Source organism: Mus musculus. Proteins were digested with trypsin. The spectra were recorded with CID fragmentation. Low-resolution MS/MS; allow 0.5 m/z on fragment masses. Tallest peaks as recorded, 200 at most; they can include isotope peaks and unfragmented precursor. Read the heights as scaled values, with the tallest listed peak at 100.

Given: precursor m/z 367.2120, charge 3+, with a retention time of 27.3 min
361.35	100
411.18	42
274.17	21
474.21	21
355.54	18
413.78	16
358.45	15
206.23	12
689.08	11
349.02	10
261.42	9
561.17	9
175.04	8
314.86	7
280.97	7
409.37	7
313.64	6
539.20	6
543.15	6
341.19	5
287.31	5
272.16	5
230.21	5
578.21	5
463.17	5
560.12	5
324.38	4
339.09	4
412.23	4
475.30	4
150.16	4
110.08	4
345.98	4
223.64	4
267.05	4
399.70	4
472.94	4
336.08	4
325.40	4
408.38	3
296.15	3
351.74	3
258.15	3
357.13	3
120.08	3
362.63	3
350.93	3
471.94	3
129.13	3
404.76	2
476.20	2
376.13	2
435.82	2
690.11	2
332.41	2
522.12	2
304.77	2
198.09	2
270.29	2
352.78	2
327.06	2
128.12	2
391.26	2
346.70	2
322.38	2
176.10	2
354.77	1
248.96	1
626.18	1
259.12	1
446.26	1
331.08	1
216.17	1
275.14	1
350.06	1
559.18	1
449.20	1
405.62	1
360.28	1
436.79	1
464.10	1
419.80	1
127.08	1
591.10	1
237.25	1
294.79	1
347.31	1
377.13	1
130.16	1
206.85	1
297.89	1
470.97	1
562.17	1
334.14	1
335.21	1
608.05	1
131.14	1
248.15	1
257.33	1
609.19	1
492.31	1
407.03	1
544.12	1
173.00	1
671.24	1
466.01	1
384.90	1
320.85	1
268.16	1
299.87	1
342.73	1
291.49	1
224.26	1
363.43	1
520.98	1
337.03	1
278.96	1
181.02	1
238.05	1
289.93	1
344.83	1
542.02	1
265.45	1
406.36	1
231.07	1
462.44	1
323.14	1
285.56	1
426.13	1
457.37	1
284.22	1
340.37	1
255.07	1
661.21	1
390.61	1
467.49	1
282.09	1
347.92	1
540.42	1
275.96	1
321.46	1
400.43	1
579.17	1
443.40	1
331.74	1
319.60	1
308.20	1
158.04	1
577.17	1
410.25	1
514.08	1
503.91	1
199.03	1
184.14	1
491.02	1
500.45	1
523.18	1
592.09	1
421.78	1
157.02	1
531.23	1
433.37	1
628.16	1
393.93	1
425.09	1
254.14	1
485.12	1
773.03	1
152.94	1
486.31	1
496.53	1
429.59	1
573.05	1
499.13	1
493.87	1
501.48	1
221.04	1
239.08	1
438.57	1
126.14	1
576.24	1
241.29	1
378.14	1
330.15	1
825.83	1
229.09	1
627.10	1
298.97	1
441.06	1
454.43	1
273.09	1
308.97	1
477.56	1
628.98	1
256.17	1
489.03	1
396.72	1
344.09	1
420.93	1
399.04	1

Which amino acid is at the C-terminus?
Arginine (R).

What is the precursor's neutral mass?
Evaluating 3 × (m/z − 1.00728) gives 1098.614 Da.

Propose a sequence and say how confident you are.
[TMT6plex]-PFSQHVR
Chance of being right: 0.99

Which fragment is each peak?
361.35 prec-H2O(3+), 411.18 y_3, 274.17 y_2, 474.21 b_2, 413.78 b_5(2+), 206.23 y_3(2+), 561.17 b_3, 175.04 y_1, 313.64 y_5(2+), 539.20 y_4, 463.17 b_6(2+), 412.23 y_3 M+1, 475.30 b_2 M+1, 110.08 immonium H, 120.08 immonium F, 562.17 b_3 M+1

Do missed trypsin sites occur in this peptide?
Zero.

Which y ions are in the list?
y1, y2, y3, y4 and y5.

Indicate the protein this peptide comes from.
Large ribosomal subunit protein eL6 (Rpl6, P47911), residues 140 to 146.

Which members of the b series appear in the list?
b2, b3, b5 and b6.